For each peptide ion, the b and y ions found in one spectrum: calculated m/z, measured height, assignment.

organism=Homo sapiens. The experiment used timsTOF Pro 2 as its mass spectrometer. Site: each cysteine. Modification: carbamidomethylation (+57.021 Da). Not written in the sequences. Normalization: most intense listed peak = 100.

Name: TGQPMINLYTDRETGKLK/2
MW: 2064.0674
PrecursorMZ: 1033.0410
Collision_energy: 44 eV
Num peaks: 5
287.14 98 b3
445.31 100 y4
1018.50 64 b9
1390.68 79 b12
1437.77 63 y12

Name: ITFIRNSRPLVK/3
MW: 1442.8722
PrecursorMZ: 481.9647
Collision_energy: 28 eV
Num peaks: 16
362.21 15 b3
456.32 10 y4
475.29 10 b4
485.30 24 y8++
494.79 15 b8++
541.84 9 y9++
599.86 52 b10++
612.42 13 y5
615.38 100 y10++
631.39 9 b5
649.39 20 b11++
665.90 4 y11++
699.45 4 y6
813.49 4 y7
832.47 10 b7
988.57 10 b8

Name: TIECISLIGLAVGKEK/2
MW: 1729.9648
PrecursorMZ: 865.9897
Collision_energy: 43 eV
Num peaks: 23
215.14 15 b2
344.18 23 b3
404.25 22 y3
461.27 20 y4
504.21 36 b4
560.34 27 y5
617.30 27 b5
631.38 18 y6
704.33 26 b6
744.46 14 y7
801.48 100 y8
817.41 24 b7
914.57 50 y9
930.50 13 b8
987.52 11 b9
1027.65 30 y10
1100.60 3 b10
1114.68 42 y11
1171.64 13 b11
1227.77 11 y12
1270.71 10 b12
1387.80 12 y13
1516.84 7 y14

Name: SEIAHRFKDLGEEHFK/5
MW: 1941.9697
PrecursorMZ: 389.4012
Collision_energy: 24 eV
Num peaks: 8
294.18 69 y2
431.24 47 y3
560.28 20 y4
625.31 100 y10++
703.36 95 y11++
746.35 41 y6
859.43 69 y7
974.46 55 y8

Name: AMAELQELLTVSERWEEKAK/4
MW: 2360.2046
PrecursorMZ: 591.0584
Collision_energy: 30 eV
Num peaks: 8
516.25 67 b5
581.80 74 y9++
604.33 100 y5
681.85 61 y11++
738.40 76 y12++
773.35 67 b7
886.43 32 b8
923.49 72 y15++

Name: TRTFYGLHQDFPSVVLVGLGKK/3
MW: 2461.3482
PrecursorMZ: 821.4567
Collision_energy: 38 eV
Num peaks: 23
488.75 60 b8++
502.33 46 y5
552.78 100 b9++
610.30 48 b10++
622.39 50 y12++
669.34 26 b5
683.83 56 b11++
726.36 33 b6
732.36 29 b12++
743.94 45 y14++
812.46 81 y15++
813.56 8 y8
839.44 40 b7
874.94 39 b15++
912.62 27 y9
931.48 15 b16++
976.50 47 b8
999.66 25 y10
1096.71 24 y11
1219.59 18 b10
1243.78 8 y12
1366.65 24 b11
1486.86 20 y14

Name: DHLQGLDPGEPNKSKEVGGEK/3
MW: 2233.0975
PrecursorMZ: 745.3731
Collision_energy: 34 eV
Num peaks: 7
494.24 40 b4
728.38 100 y14++
746.40 19 y7
779.37 32 b7
833.44 38 y8
934.97 23 y18++
1062.49 16 b10

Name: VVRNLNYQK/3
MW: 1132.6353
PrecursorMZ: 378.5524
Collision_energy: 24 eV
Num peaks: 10
355.25 65 b3
430.24 44 b7++
438.23 51 y3
468.26 42 y7++
469.29 56 b4
517.79 100 y8++
552.28 54 y4
582.37 9 b5
665.36 33 y5
696.42 37 b6

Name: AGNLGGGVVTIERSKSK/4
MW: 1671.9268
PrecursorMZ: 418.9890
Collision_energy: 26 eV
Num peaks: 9
413.21 85 b5
524.31 79 y9++
626.33 100 b8
630.87 89 y12++
659.38 66 y13++
734.42 40 y6
847.50 59 y7
948.55 95 y8
1047.62 20 y9

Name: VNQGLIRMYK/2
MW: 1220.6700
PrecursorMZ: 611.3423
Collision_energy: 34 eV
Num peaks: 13
310.18 78 y2
399.20 58 b4
441.22 24 y3
512.28 66 b5
597.32 54 y4
710.40 33 y5
781.47 51 b7
823.49 58 y6
880.51 51 y7
912.51 71 b8
1008.57 100 y8
1075.57 38 b9
1122.61 46 y9